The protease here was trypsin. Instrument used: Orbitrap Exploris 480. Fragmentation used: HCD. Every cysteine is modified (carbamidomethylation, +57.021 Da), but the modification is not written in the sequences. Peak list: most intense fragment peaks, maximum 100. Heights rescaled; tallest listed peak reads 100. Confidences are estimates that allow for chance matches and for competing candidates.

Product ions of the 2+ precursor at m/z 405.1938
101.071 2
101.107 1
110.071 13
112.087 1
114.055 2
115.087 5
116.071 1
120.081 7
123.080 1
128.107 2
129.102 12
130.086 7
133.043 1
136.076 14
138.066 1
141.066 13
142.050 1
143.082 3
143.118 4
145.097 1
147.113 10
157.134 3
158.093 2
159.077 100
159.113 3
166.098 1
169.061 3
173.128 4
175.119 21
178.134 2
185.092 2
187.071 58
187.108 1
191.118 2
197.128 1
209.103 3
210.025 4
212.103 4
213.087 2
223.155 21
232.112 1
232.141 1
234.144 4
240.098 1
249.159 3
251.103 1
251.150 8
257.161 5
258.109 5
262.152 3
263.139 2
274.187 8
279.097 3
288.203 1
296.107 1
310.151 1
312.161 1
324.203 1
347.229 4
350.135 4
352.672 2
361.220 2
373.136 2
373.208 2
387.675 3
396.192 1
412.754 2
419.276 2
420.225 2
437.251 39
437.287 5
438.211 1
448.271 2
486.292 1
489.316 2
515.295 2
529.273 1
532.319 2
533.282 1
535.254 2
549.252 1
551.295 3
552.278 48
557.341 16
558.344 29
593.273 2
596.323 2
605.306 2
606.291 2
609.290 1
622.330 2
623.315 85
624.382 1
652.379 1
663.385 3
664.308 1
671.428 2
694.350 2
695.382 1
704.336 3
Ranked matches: {"DAADYVR": "99%"}
PTMs: none; Intensity explained: 62%; Backbone bonds with an ion: 6 of 6; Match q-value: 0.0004; Measured neutral mass: 808.373 Da
Peak labels: 112.087 imm(R-17), 115.087 int. AA-28, 136.076 imm(Y), 143.082 int. AA, 158.093 y1-17, 159.077 a2, 169.061 b2-18, 175.119 y1, 187.071 b2, 240.098 b3-18, 251.103 int. DY-28, 257.161 y2-17, 258.109 b3, 263.139 int. YV, 274.187 y2, 279.097 int. DY, 312.161 y5(2+), 350.135 int. ADY, 373.136 b4, 396.192 prec-18(2+), 420.225 y3-17, 437.251 y3, 535.254 y4-17, 552.278 y4, 605.306 y5-18, 606.291 y5-17, 623.315 y5, 694.350 y6